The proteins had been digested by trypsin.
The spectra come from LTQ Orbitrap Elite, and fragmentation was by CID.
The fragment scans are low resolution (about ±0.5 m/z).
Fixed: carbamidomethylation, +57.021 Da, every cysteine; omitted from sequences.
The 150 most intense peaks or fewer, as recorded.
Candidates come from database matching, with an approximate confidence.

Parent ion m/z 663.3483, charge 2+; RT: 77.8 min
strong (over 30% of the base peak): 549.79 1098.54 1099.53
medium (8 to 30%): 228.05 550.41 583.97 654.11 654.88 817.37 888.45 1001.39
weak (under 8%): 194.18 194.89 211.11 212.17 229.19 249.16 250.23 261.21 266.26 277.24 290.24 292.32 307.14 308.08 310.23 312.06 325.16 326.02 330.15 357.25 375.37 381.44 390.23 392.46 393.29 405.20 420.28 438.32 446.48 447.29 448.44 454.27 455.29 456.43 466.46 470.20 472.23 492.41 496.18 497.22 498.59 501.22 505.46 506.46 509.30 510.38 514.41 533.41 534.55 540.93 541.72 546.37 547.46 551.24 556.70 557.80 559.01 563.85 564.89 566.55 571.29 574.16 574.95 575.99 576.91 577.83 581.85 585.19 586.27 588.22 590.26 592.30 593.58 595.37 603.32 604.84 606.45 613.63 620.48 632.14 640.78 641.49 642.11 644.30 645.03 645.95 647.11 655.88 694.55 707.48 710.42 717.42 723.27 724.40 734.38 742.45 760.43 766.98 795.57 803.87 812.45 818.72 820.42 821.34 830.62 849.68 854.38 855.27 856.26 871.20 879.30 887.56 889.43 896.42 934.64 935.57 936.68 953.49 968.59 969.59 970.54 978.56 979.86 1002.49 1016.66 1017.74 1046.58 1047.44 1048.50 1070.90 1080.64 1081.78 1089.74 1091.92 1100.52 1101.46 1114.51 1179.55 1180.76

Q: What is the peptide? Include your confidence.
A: VQPIAGTYWYK (prob. 0.99)

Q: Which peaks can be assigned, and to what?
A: 1098.54 y9 | 549.79 y9++ | 1099.53 y9 isotope | 228.05 b2 | 654.11 precursor-H2O++ | 1001.39 y8 | 817.37 y6 | 888.45 y7 | 211.11 b2-NH3 | 509.30 b5 | 1002.49 y8 isotope | 889.43 y7 isotope | 325.16 b3 | 307.14 b3-H2O | 510.38 b5 isotope